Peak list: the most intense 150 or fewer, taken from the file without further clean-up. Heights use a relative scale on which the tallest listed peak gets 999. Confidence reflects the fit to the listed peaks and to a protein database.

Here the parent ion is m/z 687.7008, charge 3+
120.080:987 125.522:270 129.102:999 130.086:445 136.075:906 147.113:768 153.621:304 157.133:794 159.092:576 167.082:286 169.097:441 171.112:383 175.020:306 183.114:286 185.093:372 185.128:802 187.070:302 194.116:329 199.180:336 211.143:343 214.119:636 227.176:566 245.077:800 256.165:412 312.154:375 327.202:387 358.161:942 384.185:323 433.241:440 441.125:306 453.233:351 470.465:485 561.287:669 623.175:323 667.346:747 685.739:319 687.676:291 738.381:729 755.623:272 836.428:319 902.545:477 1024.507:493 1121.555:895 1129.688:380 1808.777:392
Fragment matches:
y1 +K	147.11
y4 +NAT	433.24
y6 +AY	667.35
y7 +A	738.38
y10 +SAQ	1024.51
y11 +P	1121.56
y11++	561.29
b2 +ED	245.08
b3 +L	358.16
y1-H2O	129.10
y1-NH3	130.09
b4-H2O	453.23
internal AIA	256.17
Y immonium	136.08
Sequences that fit:
  EDLILAIATPSAQAAYNATK | 90%
Molecular formula: C91H149N23O31
Calculated monoisotopic mass: 2060.0790 Da
Intensity explained: 43%
Bond coverage: 8 of 19

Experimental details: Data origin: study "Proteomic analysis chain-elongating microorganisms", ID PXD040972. The sample: organism: Clostridium kluyveri-dominated enrichment culture; material: cell pellet; medium: mineral medium. Protease used: trypsin. Recorded with HCD fragmentation (instrument: Q Exactive).